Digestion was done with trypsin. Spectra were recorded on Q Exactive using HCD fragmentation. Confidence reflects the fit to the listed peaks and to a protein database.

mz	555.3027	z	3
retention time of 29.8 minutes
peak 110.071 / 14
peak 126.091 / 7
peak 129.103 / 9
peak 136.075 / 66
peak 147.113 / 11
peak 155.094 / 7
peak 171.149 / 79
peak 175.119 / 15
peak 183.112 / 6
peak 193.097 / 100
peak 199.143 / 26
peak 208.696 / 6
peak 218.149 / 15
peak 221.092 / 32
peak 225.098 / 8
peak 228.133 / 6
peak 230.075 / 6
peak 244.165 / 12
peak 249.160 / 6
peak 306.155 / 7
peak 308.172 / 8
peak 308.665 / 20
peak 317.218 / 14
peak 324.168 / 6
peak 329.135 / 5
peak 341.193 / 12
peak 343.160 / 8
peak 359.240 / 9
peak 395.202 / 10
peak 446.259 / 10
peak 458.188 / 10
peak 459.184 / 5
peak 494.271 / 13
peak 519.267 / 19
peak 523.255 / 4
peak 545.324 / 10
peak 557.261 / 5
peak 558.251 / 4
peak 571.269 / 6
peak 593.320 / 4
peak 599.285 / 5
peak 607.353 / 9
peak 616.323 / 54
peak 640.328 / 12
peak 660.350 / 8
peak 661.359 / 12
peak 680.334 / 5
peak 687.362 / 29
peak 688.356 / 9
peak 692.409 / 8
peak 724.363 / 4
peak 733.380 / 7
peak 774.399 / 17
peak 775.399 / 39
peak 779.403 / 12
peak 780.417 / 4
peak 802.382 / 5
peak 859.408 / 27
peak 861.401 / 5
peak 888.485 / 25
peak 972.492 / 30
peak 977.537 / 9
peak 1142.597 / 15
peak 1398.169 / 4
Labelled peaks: 175.12 [y1] | 359.24 [y3] | 519.27 [y4] | 616.32 [y5] | 308.67 [y5^2+] | 687.36 [y6] | 802.38 [y7] | 859.41 [y8] | 972.49 [y9] | 1142.60 [y10] | 640.33 [y11^2+] | 733.38 [y13^2+] | 199.14 [b2] | 692.41 [b6] | 977.54 [b9] | 774.40 [y14-NH3^2+] | 680.33 [b13-NH3^2+] | 171.15 [a2] | 225.10 [internal SH] | 306.16 [internal VSH-H2O] | 308.17 [internal HK(ac)] | 324.17 [internal VSH] | 395.20 [internal SHK(ac)] | 494.27 [internal VSHK(ac)] | 110.07 [H immonium] | 126.09 [K(ac)-NH3 immonium]
Candidate peptides:
  VVVSHK(ac)LGDAPC(cam)AIR	fairly confident, 90%
Mods: acetylation on K6 and carbamidomethylation on C12
Formula: C72H122N22O21S
Theoretical neutral mass: 1662.8876 Da
Mass error: -0.8 ppm
Cleavages seen: 11 of 14
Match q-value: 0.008
Stretches of unproven order: V3-S4, A13-I14